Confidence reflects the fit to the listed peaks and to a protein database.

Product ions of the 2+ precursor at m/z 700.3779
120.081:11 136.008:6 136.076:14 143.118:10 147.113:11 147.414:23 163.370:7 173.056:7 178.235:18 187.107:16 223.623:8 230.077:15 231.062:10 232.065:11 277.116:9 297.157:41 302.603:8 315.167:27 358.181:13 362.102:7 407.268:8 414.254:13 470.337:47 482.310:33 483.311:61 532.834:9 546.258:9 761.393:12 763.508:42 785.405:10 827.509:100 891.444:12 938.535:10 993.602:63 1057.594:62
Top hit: GDGITEPIM[Oxidation]PILK
Confidence in the match: 99%
Elemental formula: C62H106N14O20S
Calculated monoisotopic mass: 1398.7429 Da
Explained intensity: 50%
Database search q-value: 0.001
Order taken from the database: G1-D2, T5-E6, P7-M9, P10-L12
Peak annotations:
y1: 147.113
y4: 470.337
y7: 827.509
y7++: 414.254
y9: 1057.594
b2: 173.056
b3: 230.077
y7-CH4SO: 763.508
y8-H2O: 938.535
y9-CH4SO: 993.602
internal PIM[Oxidation]: 358.181

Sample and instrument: Species in the dataset: Spodoptera frugiperda and Trichoplusia ni. Sample conditions: strain: High Five; material: cells; extract: tryptic peptides, high pH reversed-phase prefractionated; method: MaxQuant Andromeda peak list, HCD FTMS. Proteins were subjected to digestion with trypsin. Charge deconvolution was applied to those fragments whose charge was readable.